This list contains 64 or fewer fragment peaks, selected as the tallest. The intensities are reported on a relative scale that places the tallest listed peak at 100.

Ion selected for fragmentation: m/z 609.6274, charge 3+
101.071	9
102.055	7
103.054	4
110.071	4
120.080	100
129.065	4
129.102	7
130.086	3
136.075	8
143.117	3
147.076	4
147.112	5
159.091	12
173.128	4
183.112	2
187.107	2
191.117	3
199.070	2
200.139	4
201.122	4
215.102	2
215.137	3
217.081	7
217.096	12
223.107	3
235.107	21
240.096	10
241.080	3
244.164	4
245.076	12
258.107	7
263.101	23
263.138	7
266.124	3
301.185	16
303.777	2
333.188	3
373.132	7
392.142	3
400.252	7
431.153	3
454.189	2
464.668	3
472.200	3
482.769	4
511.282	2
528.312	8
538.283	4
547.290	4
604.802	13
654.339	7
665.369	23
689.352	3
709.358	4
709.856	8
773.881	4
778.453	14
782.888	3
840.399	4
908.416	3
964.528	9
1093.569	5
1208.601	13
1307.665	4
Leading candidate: FDEQVDEWLHQVGPK
Reliability: 99%
PTMs: none; Molecular formula: C83H119N21O26; Calculated mass: 1825.8635 Da; Share of listed intensity explained: 83%; Backbone bonds with an ion: 14 of 14; Protein: Hsc70-interacting protein-like isoform X1 (LOC116288312, A0A6P8H644)
Assignments: 101.071: immonium Q, 102.055: immonium E, 110.071: immonium H, 120.080: immonium F, 129.102: y1-18, 130.086: y1-17, 147.112: y1, 159.091: immonium W, 187.107: internal-VD-28, 215.102: internal-VD, 217.081: internal-DE-28, 235.107: a2, 240.096: internal-EQ-18, 244.164: y2, 245.076: internal-DE, 258.107: internal-EQ, 263.101: b2, 266.124: internal-HQ, 301.185: y3, 333.188: y6^2, 373.132: internal-DEQ, 392.142: b3, 400.252: y4, 431.153: internal-DEW, 472.200: internal-DEQV, 482.769: y8^2, 511.282: y5-17, 528.312: y5, 538.283: y9-18^2, 547.290: y9^2, 604.802: y10^2, 654.339: y11^2, 665.369: y6, 709.358: y12-18^2, 709.856: y12-17^2, 773.881: y13-18^2, 778.453: y7, 782.888: y13^2, 840.399: y14^2, 964.528: y8, 1093.569: y9, 1208.601: y10, 1307.665: y11

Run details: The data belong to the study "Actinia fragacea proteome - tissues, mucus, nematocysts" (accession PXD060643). Sample origin: Actinia fragacea. Sample details: extract: SDT buffer protein extract, trypsin digest. For digestion, trypsin was used. Mass spectrometer Q Exactive HF, fragmentation HCD.